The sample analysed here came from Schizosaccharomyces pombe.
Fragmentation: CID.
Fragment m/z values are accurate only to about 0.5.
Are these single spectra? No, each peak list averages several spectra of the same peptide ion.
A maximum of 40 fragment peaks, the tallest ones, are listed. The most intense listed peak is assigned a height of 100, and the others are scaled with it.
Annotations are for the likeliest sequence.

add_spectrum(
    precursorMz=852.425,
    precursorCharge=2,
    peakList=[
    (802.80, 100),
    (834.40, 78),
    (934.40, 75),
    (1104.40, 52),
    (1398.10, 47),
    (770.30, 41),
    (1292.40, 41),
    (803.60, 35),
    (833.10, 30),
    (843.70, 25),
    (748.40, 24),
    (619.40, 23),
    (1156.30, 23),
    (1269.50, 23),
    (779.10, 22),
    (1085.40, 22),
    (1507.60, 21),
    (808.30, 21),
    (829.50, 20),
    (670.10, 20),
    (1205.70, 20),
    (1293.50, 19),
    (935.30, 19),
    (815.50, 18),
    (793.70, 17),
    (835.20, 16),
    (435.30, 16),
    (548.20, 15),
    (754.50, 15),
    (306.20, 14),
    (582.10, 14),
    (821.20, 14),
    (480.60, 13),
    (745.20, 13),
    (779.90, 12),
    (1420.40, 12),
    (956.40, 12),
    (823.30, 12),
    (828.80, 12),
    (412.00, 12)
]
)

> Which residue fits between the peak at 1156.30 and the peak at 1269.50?
The gap equals 113.20 and corresponds to leucine or isoleucine (L/I), which has a residue mass of 113.08.

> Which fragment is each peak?
802.80 -> y15++; 934.40 -> y7; 1104.40 -> y9; 770.30 -> b9; 1292.40 -> y11; 748.40 -> y6; 619.40 -> y5; 1156.30 -> b12; 1269.50 -> b13; 1085.40 -> b11; 1507.60 -> y14; 1205.70 -> y10; 1293.50 -> y11 isotope; 935.30 -> y7 isotope; 435.30 -> y3; 548.20 -> y4; 754.50 -> y14++; 306.20 -> y2; 582.10 -> b7-H2O; 1420.40 -> y13; 956.40 -> b10; 412.00 -> b5

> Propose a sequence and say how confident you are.
VPSGASTGIWEALEMR, probability 0.99

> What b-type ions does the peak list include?
b5, b9, b10, b11, b12 and b13.

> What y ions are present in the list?
y2, y3, y4, y5, y6, y7, y9, y10, y11, y13, y14 and y15.